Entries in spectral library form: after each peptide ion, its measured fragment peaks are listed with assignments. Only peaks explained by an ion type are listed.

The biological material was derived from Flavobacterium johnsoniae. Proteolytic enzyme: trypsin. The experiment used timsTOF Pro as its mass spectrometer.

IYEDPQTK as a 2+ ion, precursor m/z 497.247
230.149	10	y2-18
249.158	27	a2
277.153	6	b2
327.165	8	internal PQT
440.701	2	y7^2
473.272	100	y4
588.308	6	y5
699.327	9	y6-18
717.343	88	y6
746.344	8	b6
880.404	41	y7
Reliability: almost certain, 99%

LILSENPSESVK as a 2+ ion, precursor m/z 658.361
340.260	18	b3
536.271	20	y10-18^2
538.333	18	b5-18
549.287	10	y5
628.327	20	y6-18
649.354	15	precursor-18^2
649.847	21	precursor-17^2
760.389	14	y7
889.422	40	y8
976.453	100	y9
1089.541	73	y10
1202.633	36	y11
Reliability: almost certain, 99%

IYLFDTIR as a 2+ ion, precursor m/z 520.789
263.103	4	internal FD
271.172	5	y2-17
277.157	17	b2
330.168	3	internal DTI
376.186	6	internal LFD
389.248	12	y3
504.281	41	y4
634.326	2	b5-18
651.346	68	y5
764.431	100	y6
927.491	70	y7
Reliability: almost certain, 99%